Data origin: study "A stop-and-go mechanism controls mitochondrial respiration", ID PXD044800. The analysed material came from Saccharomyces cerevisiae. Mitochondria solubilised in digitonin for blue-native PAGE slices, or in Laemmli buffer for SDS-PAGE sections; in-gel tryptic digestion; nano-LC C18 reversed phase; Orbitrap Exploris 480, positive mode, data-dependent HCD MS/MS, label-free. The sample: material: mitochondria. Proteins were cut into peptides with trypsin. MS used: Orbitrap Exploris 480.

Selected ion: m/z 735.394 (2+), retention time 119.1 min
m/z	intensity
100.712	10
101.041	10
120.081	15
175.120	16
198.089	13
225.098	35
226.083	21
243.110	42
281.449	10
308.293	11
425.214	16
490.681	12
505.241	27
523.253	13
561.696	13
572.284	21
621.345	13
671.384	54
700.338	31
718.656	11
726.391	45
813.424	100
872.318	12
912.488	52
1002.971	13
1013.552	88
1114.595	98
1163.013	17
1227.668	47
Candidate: QNLTTVIQFYSR
Confidence: 99%
PTMs: none
Calculated monoisotopic mass: 1468.7674 Da
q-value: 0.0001
Protein: Mitochondrial 15S rRNA processing factor CCM1 (CCM1, P48237)
Organism: Saccharomyces cerevisiae
Neutral mass: 1468.773 Da
Peaks accounted for:
Imm-F	120.081
y1	175.120
b2-18	225.098
b2-17	226.083
b2	243.110
y3	425.214
y4	572.284
y5	700.338
precursor-18^2	726.391
y6	813.424
y7	912.488
y8	1013.552
y9	1114.595
y10	1227.668